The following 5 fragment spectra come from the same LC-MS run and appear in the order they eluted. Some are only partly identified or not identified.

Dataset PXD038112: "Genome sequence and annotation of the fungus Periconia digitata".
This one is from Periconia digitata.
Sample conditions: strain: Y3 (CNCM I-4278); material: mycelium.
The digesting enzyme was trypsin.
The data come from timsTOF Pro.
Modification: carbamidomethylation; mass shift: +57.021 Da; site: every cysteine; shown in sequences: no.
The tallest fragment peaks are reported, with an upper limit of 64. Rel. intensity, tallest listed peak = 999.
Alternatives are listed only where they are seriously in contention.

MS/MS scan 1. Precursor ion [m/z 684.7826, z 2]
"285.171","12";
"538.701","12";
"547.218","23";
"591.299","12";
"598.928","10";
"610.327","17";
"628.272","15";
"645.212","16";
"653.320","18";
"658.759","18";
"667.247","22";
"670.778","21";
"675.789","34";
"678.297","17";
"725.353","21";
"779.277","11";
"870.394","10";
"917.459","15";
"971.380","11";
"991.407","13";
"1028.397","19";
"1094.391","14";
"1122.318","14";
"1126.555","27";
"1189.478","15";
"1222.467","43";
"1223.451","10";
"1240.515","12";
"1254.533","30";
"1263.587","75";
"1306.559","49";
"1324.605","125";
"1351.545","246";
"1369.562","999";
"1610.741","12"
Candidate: DQRPIDLSDEK with an iron(III) ion in place of three protons (+52.911 Da); the site is not settled [40%]
Annotated peaks: y5 (591.299), b5 (610.327), b9(2+) (547.218), b10 (1222.467), b9-NH3(2+) (538.701), prec-H2O(2+) (675.789)

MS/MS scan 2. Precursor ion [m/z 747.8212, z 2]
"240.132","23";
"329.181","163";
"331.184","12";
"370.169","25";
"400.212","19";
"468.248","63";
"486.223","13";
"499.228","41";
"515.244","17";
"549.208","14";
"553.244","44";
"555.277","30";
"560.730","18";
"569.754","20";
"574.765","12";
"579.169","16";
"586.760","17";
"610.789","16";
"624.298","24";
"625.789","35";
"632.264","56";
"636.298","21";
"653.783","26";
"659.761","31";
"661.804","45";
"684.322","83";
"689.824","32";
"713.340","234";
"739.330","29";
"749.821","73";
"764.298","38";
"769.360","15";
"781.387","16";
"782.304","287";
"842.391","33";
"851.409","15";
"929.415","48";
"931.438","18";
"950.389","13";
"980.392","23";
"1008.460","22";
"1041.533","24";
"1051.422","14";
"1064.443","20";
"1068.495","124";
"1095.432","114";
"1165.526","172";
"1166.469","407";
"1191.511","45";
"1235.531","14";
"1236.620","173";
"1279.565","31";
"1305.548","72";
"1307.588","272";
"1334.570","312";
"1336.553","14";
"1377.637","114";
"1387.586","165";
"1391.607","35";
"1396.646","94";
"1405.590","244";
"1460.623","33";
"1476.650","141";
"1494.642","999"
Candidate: GKNS[+79.9663]VSEPTDAPAAA [90%]
Mass error: -8.1 ppm; Cleavages seen: 9 of 14; Stretches of unproven order: G1-V5, P8-T9
Annotated peaks: y4 (329.181), y5 (400.212), y6 (515.244), y8 (713.340), y9 (842.391), y10 (929.415), b7 (782.304), b9 (980.392), b10 (1095.432), b11 (1166.469), b12(2+) (632.264), b13 (1334.570), b14 (1405.590), b5-H3PO4 (468.248), b5-NH3 (549.208), b7-H3PO4 (684.322), b7-H2O (764.298), b8-H3PO4 (781.387), b10-H3PO4(2+) (499.228), b11-H3PO4 (1068.495), b12-H3PO4 (1165.526), b14-H2O (1387.586), prec (1494.642), APA internal (240.132)

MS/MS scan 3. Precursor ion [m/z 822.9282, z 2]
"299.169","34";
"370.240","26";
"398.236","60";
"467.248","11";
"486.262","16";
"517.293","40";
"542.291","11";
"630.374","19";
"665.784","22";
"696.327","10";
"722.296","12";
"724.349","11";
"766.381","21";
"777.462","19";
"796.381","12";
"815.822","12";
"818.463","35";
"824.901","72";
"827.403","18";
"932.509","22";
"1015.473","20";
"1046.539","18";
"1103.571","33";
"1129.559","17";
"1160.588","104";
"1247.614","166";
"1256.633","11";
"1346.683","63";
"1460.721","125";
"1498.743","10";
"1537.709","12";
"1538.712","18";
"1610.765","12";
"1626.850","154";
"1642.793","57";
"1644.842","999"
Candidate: IANVSGGNNTSIQEIK [99%]
Mass error: -3.7 ppm; Cleavages seen: 13 of 15; Cleavage: one end was not made by the enzyme; Stretches of unproven order: T10-S11, E14-I15
Annotated peaks: y4 (517.293), y5 (630.374), y7 (818.463), y8 (932.509), y9 (1046.539), y10 (1103.571), y11 (1160.588), y12 (1247.614), y13 (1346.683), y14 (1460.721), y15(2+) (766.381), b3 (299.169), b4 (398.236), b6 (542.291), b9 (827.403), b11 (1015.473), b13 (1256.633), b15 (1498.743), b8-NH3 (696.327), a4 (370.240), prec (1644.842)

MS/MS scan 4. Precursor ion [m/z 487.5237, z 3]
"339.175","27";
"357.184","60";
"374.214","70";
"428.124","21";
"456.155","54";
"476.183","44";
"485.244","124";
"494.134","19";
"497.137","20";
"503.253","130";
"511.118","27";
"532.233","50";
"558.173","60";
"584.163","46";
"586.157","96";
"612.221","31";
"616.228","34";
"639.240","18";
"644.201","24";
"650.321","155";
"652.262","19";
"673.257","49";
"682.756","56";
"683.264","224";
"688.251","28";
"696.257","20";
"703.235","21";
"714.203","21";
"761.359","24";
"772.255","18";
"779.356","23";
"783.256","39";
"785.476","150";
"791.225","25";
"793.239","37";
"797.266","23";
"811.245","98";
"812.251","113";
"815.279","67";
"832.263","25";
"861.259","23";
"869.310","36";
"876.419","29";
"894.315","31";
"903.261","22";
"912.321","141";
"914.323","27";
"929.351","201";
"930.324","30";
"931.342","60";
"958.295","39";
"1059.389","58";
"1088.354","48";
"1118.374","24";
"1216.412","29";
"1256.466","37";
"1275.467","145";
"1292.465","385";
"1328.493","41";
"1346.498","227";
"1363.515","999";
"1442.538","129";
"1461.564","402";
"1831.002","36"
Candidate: PAAYEPEFEQAR with an iron(III) ion in place of three protons (+52.911 Da); the site is not settled [90%]
Annotated peaks: y3 (374.214), y4 (503.253), y5 (650.321), y6 (779.356), y7 (876.419), y10 (1292.465), y11 (1363.515), b7 (811.245), y3-NH3 (357.184), y4-H2O (485.244), y6-H2O (761.359), y10-NH3 (1275.467), y11-NH3 (1346.498), y11-H2O(2+) (673.257), b7-H2O (793.239)

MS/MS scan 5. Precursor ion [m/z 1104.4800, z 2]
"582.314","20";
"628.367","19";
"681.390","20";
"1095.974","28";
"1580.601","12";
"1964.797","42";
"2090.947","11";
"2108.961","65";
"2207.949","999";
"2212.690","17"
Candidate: AATPQIVEES[+79.9663]EDDDPAAEIK [50%]
Annotated peaks: y6 (628.367), b6 (582.314), b7 (681.390), b14 (1580.601), prec-NH3(2+) (1095.974), prec (2207.949)